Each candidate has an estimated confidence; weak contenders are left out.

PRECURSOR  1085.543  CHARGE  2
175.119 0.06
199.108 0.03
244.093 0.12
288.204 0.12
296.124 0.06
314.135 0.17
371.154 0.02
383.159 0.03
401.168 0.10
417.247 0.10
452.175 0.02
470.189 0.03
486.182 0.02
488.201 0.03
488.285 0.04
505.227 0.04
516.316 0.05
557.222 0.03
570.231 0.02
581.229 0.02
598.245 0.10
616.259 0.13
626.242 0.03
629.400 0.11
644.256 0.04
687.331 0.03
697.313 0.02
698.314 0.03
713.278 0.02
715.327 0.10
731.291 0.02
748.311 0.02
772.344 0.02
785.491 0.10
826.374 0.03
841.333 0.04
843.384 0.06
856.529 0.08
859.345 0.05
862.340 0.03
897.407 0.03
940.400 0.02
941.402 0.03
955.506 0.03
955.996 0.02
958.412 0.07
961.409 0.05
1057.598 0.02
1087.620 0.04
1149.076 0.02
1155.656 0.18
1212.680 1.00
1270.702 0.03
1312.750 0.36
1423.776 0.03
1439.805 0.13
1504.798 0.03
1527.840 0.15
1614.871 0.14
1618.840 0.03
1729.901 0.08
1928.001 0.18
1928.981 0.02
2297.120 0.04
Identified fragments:
ion	m/z
y12	1212.680
y11	1155.656
internal PTD	314.135
a6	616.259
y14	1439.805
b2	244.093
y2	288.204
y5	629.400
y7	785.491
y3	417.247
internal PTDS	401.168
y8	856.529
b9	958.412
internal PTD-H2O	296.124
y1	175.119
y4	516.316
b8	859.345
b6	644.256
b8-H2O	841.333
b5	557.222
internal PTDSS	488.201
internal PT	199.108
b6-H2O	626.242
internal D(+57.02)PTD	486.182
internal D(+57.02)PT	371.154
b9-H2O	940.400
b7-H2O	713.278
b7	731.291
Possible sequences:
1) AD(+57.02)PTDSSQVGAPMAGVLVELR | 0.40
2) (+57.02)-ADPTDSSQVGAPMAGVLVELR | 0.30
The peaks do not settle the modification site.
Precursor neutral mass: 2169.071 Da

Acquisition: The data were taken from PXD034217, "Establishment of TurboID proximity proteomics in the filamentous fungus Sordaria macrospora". Sample species: Sordaria macrospora. Sample conditions: material: mycelium; medium: Sordaria Westergaard's medium with 50 nM biotin and 40 mg/L arginine; time: 4 days growth; treatment: biotin boost 10 µM, 30 min; extract: biotin affinity purification (Strep-Tactin). Enzymatic digestion was performed using trypsin. Acquisition instrument: Q Exactive HF. Note that fragments of known charge are reported as if singly charged.